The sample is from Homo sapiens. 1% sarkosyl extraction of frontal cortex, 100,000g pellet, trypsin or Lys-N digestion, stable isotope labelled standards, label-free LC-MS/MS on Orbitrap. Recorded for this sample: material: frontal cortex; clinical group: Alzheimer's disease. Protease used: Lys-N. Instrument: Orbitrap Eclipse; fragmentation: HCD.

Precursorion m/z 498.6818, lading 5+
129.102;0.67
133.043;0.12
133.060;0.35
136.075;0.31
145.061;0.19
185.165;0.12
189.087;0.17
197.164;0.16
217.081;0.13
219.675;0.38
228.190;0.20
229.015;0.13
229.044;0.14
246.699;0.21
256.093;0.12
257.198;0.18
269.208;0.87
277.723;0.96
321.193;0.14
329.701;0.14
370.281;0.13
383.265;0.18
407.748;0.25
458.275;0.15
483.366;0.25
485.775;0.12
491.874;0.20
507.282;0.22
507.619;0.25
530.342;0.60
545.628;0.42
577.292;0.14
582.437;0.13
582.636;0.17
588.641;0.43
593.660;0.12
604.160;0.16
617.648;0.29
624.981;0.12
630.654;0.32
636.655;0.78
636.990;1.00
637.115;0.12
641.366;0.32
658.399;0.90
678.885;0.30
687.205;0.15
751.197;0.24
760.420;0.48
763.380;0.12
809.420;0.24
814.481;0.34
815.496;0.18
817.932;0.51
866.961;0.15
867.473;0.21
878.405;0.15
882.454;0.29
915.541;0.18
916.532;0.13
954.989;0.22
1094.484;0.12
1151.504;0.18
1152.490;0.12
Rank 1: KKLLVGSEDYGRDLTGVQNLRK 0.99
Mods: none
Calculated mass: 2488.3762 Da
Precursor mass error: -1.4 ppm
Bond coverage: 14 of 21
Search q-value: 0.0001
Protein match: Spectrin alpha chain, non-erythrocytic 1 (SPTAN1, Q13813)
Location: 1783-1804
Taxon: Homo sapiens
Neutral mass: 2488.373 Da
Assigned peaks: 129.102 -> b2²⁺, 136.075 -> Imm-Y, 145.061 -> int(GS), 189.087 -> int(SE-CO), 217.081 -> int(SE), 257.198 -> b2, 321.193 -> y5-NH3²⁺, 329.701 -> y5²⁺, 370.281 -> b3, 383.265 -> int(LLVG), 407.748 -> y7²⁺, 458.275 -> y8²⁺, 483.366 -> b4, 485.775 -> b9²⁺, 507.282 -> y13³⁺, 507.619 -> y13³⁺ iso1, 530.342 -> y4, 545.628 -> y14³⁺, 582.437 -> b5, 588.641 -> y15³⁺, 617.648 -> y16³⁺, 636.655 -> y17³⁺, 636.990 -> y17³⁺ iso1, 641.366 -> y5-NH3, 658.399 -> y5, 678.885 -> y12²⁺, 760.420 -> y13²⁺, 809.420 -> y14-NH3²⁺, 814.481 -> y7, 817.932 -> y14²⁺, 866.961 -> b16²⁺, 882.454 -> y15²⁺, 915.541 -> y8